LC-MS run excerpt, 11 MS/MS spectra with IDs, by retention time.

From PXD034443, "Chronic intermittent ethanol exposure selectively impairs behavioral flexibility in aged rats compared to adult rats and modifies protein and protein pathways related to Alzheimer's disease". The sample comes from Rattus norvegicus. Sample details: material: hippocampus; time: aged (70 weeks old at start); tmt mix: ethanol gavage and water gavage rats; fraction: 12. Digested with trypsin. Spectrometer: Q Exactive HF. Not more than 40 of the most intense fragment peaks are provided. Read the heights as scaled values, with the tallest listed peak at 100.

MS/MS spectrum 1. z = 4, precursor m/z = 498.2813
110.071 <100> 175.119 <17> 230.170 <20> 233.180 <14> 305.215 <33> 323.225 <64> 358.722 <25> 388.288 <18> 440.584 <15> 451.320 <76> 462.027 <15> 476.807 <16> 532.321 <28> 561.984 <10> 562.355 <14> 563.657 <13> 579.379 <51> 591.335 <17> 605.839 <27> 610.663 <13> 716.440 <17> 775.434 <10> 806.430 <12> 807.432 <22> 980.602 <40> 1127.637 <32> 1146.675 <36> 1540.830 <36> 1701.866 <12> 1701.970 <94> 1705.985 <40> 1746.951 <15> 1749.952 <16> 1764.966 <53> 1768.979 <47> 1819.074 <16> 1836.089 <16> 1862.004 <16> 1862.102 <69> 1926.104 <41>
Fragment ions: 110.071 imm(H), 305.215 tag ion, 358.722 y3^2, 451.320 y1, 562.355 y2-NH3, 579.379 y2, 716.440 y3, 980.602 b3, 1127.637 b4
Peptide: (+304.21)-K(+304.21)ENM(+15.99)M(+15.99)HQK(+304.21) (very high)
Modified residues: a TMTpro tag on the N-terminus, a TMTpro tag on K1, oxidation on M4, oxidation on M5 and a TMTpro tag on K8
Chemical formula: C66[13C]21H147N17[15N]6O24S2
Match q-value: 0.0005

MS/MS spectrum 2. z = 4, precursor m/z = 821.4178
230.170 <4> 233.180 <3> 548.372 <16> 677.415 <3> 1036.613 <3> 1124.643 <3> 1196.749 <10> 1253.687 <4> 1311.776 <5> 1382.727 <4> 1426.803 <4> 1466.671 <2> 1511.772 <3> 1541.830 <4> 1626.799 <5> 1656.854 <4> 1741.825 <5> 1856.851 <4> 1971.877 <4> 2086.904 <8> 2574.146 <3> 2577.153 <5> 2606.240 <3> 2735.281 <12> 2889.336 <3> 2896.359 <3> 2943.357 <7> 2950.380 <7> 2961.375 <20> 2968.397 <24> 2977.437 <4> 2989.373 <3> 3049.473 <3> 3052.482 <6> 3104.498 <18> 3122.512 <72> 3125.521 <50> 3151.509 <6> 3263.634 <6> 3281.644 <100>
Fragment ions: 548.372 y2, 677.415 y3, 1124.643 b4, 1196.749 y5, 1253.687 b5, 1311.776 y6, 1382.727 b6, 1426.803 y7, 1511.772 b7, 1541.830 y8, 1626.799 b8, 1656.854 y9, 1741.825 b9, 1856.851 b10, 1971.877 b11, 2086.904 b12, 2606.240 b14, 2735.281 b15
Peptide: (+304.21)-K(+304.21)EEEEEEDDDDDSK(+304.21)EPK(+304.21) (very high)
Modified residues: a TMTpro tag on the N-terminus, a TMTpro tag on K1, a TMTpro tag on K14 and a TMTpro tag on K17
Chemical formula: C113[13C]28H224N24[15N]8O55
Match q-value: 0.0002
Protein: Chromodomain-helicase-DNA-binding protein 4 (Chd4, E9PU01)

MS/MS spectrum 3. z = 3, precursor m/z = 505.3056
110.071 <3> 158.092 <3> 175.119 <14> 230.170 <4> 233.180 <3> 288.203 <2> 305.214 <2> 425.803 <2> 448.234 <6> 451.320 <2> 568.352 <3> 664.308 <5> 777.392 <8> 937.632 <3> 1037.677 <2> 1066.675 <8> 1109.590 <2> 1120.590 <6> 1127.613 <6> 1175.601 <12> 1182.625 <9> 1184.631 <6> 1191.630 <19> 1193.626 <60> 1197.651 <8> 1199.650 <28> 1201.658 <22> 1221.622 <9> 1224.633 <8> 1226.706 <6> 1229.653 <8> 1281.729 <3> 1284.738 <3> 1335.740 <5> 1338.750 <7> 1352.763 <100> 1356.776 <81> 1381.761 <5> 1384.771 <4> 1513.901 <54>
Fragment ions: 158.092 y1-NH3, 175.119 y1, 288.203 y2, 305.214 tag ion, 425.803 b2^2, 448.234 y3, 664.308 y5, 777.392 y6, 937.632 b3, 1066.675 b4, 1226.706 b5, 1513.901 prec
Peptide: (+304.21)-K(+304.21)LSEC(+57.02)LR (high)
Modified residues: a TMTpro tag on the N-terminus, a TMTpro tag on K1 and carbamidomethylation on C5
Chemical formula: C53[13C]14H118N14[15N]4O18S
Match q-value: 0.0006

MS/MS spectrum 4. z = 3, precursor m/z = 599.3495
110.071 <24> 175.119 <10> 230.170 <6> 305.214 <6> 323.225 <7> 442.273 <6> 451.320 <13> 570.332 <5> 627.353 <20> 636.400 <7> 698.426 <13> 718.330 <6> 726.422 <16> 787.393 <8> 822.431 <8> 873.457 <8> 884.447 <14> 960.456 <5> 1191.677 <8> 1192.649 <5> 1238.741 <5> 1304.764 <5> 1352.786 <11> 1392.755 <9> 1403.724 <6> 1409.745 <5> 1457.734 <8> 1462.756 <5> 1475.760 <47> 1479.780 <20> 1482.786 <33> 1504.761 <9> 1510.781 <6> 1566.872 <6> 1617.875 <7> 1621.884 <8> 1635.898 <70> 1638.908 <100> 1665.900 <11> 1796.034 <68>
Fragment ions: 175.119 y1, 305.214 tag ion, 718.330 y6, 960.456 y8, 1238.741 b5, 1352.786 b6, 1392.755 y9, 1796.034 prec
Peptide: (+304.21)-VK(+304.21)LEC(+57.02)NPTAR (high)
Modified residues: a TMTpro tag on the N-terminus, a TMTpro tag on K2 and carbamidomethylation on C5
Chemical formula: C65[13C]14H136N18[15N]4O22S
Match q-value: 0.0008
Protein: Rap1 GTPase-activating protein (Rap1gap, A0A8I5ZN32)

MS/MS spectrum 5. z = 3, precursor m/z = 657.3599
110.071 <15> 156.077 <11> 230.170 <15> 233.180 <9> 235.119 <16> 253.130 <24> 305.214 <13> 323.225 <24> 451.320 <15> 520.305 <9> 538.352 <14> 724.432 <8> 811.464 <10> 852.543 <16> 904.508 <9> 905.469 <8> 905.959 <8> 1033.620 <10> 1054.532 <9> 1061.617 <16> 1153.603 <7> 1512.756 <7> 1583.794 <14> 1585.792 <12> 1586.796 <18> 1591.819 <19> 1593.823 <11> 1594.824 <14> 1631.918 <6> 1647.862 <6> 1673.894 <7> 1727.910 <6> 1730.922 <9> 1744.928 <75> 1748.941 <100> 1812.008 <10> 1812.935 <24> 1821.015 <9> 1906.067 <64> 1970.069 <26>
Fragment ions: 305.214 tag ion, 451.320 y1, 538.352 y2, 724.432 y3, 811.464 y4, 852.543 b2, 1054.532 y6-CH4SO, 1970.069 prec
Peptide: (+304.21)-K(+304.21)DM(+15.99)C(+57.02)SWSK(+304.21) (high)
Modified residues: a TMTpro tag on the N-terminus, a TMTpro tag on K1, oxidation on M3, carbamidomethylation on C4 and a TMTpro tag on K8
Chemical formula: C67[13C]21H143N15[15N]6O24S2
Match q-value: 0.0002
Protein: Unconventional myosin-Va (Myo5a, Q9QYF3)

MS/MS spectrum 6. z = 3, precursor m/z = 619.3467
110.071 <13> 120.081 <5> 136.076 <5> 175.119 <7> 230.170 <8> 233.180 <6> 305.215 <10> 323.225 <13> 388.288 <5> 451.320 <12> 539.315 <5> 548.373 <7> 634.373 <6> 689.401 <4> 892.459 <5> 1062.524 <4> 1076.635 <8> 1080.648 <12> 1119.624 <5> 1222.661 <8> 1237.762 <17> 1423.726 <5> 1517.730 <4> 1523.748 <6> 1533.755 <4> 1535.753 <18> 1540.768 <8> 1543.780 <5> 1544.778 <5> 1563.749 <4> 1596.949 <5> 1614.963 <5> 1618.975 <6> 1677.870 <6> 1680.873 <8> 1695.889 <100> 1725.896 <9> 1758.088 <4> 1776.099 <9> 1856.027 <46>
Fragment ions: 305.215 tag ion, 451.320 y1, 634.373 b3, 892.459 b5, 1222.661 y7, 1856.027 prec
Peptide: (+304.21)-TIDEELERDK(+304.21) (high)
Modified residues: a TMTpro tag on the N-terminus and a TMTpro tag on K10
Chemical formula: C67[13C]14H136N16[15N]4O28
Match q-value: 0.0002
Protein: Thioredoxin-related transmembrane protein 2 (Tmx2, Q5XIK2)

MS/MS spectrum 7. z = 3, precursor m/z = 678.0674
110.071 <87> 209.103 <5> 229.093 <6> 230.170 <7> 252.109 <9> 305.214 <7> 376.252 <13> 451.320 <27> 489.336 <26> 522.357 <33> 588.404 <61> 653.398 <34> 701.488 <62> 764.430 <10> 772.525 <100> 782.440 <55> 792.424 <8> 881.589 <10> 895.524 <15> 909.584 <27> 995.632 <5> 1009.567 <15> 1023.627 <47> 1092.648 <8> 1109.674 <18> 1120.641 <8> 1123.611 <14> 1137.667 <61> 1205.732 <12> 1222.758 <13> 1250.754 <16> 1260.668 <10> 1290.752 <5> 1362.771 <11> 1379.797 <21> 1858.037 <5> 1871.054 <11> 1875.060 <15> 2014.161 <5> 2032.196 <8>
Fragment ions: 110.071 imm(H), 209.103 int(AH), 229.093 int(NN), 252.109 int(HN), 305.214 tag ion, 376.252 b1, 451.320 y1, 489.336 b2, 522.357 y2, 588.404 b3, 653.398 y3, 701.488 b4, 764.430 y4-H2O, 772.525 b5, 782.440 y4, 881.589 a6, 895.524 y5, 909.584 b6, 995.632 a7, 1009.567 y6, 1023.627 b7, 1109.674 a8, 1120.641 b8-NH3, 1123.611 y7, 1137.667 b8, 1222.758 a9, 1250.754 b9, 1260.668 y8, 1362.771 b10-NH3, 1379.797 b10, 2032.196 prec
Peptide: (+304.21)-ALVIAHNNIEMAK(+304.21) (very high)
Modified residues: a TMTpro tag on the N-terminus and a TMTpro tag on K13
Chemical formula: C78[13C]14H156N20[15N]4O24S
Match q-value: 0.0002

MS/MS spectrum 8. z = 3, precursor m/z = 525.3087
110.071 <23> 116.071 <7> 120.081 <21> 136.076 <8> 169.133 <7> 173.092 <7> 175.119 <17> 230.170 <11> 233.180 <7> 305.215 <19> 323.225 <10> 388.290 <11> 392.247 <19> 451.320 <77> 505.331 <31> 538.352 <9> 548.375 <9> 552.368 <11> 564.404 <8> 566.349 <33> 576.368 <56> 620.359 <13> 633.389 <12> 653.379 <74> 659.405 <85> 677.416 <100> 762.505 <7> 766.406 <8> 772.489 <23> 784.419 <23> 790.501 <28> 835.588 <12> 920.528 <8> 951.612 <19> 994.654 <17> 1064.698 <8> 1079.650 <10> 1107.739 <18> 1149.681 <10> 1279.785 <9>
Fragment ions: 173.092 int(AT), 305.215 tag ion, 392.247 b1, 451.320 y1, 505.331 b2, 548.375 a3, 566.349 y2, 576.368 b3, 653.379 y3, 659.405 b4-H2O, 677.416 b4, 762.505 a5, 766.406 y4-H2O, 772.489 b5-H2O, 784.419 y4, 790.501 b5
Peptide: (+304.21)-SIATLMSDK(+304.21) (very high)
Modified residues: a TMTpro tag on the N-terminus and a TMTpro tag on K9
Chemical formula: C56[13C]14H122N12[15N]4O21S
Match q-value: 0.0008
Protein: Anion exchange protein 3 (Slc4a3, P23348)

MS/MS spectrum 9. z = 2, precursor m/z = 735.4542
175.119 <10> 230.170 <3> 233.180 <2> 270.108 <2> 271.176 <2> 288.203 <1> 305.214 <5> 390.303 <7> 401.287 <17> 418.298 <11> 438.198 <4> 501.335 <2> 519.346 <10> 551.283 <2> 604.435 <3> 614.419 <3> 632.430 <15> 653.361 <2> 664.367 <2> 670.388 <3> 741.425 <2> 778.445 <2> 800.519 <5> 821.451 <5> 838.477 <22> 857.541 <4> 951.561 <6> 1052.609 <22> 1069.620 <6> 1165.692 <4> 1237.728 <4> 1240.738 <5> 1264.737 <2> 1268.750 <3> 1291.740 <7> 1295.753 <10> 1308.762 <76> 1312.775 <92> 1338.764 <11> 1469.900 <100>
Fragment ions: 175.119 y1, 270.108 int(GPD), 271.176 y2-NH3, 288.203 y2, 305.214 tag ion, 390.303 a1, 401.287 y3, 418.298 b1, 438.198 int(PAGPD), 501.335 b2-H2O, 519.346 b2, 551.283 int(PAGPDI), 604.435 a3, 614.419 b3-H2O, 632.430 b3, 653.361 y6-NH3, 670.388 y6, 741.425 y7, 800.519 b5, 821.451 y8-NH3, 838.477 y8, 857.541 b6, 951.561 y9, 1052.609 y10, 1069.620 b8, 1469.900 prec
Peptide: (+304.21)-ITLPAGPDILR (very high)
Modified residues: a TMTpro tag on the N-terminus
Chemical formula: C61[13C]7H117N15[15N]2O18
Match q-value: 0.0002
Protein: Mal, T-cell differentiation protein 2 (Mal2, A0ABK0LCG0)

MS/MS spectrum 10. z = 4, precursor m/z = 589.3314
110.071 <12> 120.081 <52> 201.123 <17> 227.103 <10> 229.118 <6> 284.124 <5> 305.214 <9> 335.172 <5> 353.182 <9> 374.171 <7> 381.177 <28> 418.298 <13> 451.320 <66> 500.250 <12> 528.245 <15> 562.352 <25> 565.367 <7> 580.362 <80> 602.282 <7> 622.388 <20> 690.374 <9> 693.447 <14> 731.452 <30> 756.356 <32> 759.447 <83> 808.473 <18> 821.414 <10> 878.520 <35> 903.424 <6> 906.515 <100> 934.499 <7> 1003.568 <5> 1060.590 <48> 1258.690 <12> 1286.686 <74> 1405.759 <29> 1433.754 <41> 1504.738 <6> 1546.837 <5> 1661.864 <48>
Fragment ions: 110.071 imm(H), 120.081 imm(F), 201.123 int(LD-CO), 227.103 int(PE), 229.118 int(LD), 284.124 int(GPE), 305.214 tag ion, 374.171 int(PEF), 381.177 int(PGPE), 418.298 b1, 451.320 y1, 528.245 int(PGPEF), 562.352 y2-H2O, 565.367 b2, 580.362 y2, 602.282 int(PEFLD), 622.388 b3, 693.447 y3, 731.452 a4, 759.447 b4, 808.473 y4, 878.520 a5, 906.515 b5, 1003.568 b6, 1060.590 b7, 1258.690 a9, 1286.686 b9, 1405.759 a10, 1433.754 b10, 1546.837 b11, 1661.864 b12
Peptide: (+304.21)-LFGHFPGPEFLDIEK(+304.21) (very high)
Modified residues: a TMTpro tag on the N-terminus and a TMTpro tag on K15
Chemical formula: C101[13C]14H170N20[15N]4O28
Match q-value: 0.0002
Protein: Rho GTPase-activating protein 12 (Arhgap12, A0A8I6AN18)

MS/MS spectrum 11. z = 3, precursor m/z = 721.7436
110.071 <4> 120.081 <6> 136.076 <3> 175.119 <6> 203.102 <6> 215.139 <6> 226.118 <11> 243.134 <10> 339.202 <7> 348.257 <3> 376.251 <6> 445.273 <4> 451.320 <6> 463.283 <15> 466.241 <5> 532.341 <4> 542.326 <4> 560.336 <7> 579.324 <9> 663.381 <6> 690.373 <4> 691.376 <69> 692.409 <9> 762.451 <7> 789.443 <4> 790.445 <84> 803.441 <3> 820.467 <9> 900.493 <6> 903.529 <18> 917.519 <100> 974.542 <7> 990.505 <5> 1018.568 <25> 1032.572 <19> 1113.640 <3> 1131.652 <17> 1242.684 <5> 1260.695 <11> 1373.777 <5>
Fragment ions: 136.076 imm(Y), 175.119 y1, 215.139 int(LT), 226.118 int(PQ), 243.134 int(LE), 339.202 int(PQI), 348.257 a1, 376.251 b1, 445.273 b2-H2O, 463.283 b2, 466.241 y3, 532.341 a3, 542.326 b3-H2O, 560.336 b3, 579.324 y4, 663.381 a4, 691.376 b4, 692.409 y5, 762.451 a5, 790.445 b5, 803.441 y6-NH3, 820.467 y6, 900.493 y7-NH3, 903.529 b6, 917.519 y7, 1018.568 y8, 1032.572 b7, 1113.640 y9-H2O, 1131.652 y9, 1242.684 y10-H2O, 1260.695 y10, 1373.777 y11
Peptide: (+304.21)-ASPMVLELTPQIIQYR (very high)
Modified residues: a TMTpro tag on the N-terminus
Chemical formula: C92[13C]7H164N22[15N]2O27S
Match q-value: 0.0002
Protein: Transcription termination factor 2, mitochondrial (Mterf2, Q5XIE2)